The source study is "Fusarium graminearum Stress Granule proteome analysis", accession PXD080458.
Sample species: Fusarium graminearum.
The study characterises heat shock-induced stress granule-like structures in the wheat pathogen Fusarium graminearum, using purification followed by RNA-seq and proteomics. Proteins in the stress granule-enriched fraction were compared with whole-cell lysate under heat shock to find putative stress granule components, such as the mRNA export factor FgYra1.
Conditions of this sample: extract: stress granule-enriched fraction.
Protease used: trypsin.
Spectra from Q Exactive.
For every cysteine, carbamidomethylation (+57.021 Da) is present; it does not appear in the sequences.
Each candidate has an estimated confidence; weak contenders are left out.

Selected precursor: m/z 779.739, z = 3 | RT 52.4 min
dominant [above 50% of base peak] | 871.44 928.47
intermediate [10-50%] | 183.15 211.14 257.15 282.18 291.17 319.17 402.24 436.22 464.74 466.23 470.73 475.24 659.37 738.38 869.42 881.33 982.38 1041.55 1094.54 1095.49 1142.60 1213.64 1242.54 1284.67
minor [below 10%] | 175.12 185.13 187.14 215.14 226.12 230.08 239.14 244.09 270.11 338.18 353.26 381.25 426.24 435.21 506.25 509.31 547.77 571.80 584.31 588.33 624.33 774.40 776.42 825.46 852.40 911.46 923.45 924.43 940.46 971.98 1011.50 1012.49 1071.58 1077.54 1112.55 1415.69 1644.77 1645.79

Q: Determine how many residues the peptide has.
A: 22 residues.

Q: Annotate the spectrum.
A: 928.47 [y8], 871.44 [y7], 1041.55 [y9], 183.15 [internal IP-CO], 659.37 [y5], 282.18 [b3], 464.74 [y8^2+], 1142.60 [y10], 1213.64 [y11], 436.22 [y7^2+], 211.14 [internal IP], 475.24 [y3], 1284.67 [y12], 774.40 [y6], 175.12 [y1], 338.18 [y2], 971.98 [y18^2+], 381.25 [internal PIAV], 588.33 [y4], 1645.79 [y15 M+1], 509.31 [internal PIAVQ], 185.13 [b2], 571.80 [y10^2+], 624.33 [internal PIAVQD], 244.09 [internal QD], 270.11 [internal GPD], 230.08 [internal DN], 1644.77 [y15], 215.14 [internal TL], 187.14 [internal TL-CO]

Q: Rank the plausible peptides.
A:
1) AIPIAVQDNMAATLGPDALHYR | 0.99

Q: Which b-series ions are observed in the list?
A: b2 and b3.